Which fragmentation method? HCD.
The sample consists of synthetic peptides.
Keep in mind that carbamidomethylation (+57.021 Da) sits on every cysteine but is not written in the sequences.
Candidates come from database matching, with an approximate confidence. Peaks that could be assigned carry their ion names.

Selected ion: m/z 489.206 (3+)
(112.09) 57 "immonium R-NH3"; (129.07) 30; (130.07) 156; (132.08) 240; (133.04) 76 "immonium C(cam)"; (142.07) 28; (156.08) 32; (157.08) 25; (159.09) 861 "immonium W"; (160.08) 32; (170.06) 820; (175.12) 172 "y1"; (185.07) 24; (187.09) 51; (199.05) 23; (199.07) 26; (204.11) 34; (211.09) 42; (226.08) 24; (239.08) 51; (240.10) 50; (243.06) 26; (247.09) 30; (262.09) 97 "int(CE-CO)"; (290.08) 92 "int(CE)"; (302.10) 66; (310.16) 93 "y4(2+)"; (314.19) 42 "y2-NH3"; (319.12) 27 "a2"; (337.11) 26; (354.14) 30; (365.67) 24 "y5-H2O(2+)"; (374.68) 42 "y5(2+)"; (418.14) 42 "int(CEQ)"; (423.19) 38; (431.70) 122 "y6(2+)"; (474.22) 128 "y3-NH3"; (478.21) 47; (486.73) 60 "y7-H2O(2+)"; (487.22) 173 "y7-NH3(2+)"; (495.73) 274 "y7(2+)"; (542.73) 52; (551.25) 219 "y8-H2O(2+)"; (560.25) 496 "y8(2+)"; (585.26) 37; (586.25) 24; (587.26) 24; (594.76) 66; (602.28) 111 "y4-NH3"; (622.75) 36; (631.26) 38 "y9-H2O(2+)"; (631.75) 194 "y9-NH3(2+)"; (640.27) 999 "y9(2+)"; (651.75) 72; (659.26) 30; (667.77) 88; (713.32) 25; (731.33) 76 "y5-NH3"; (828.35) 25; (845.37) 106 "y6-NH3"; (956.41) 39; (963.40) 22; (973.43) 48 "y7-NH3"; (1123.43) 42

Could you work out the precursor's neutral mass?
Neutral mass = 3 × (m/z − 1.00728) = 1464.596 Da.

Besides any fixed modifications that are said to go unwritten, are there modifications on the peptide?
No, none.

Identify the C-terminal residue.
Arginine [R].

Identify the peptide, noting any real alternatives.
WCEQNEQCRR (99%)

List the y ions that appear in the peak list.
y1, y4, y5, y6, y7, y8 and y9.

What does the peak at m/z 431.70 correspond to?
mz=431.70; ion=y6(2+); description=the last 6 residues (NEQCRR), charge 2+

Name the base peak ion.
m/z 640.27 is labelled y9(2+), which refers to the last 9 residues (CEQNEQCRR), charge 2+.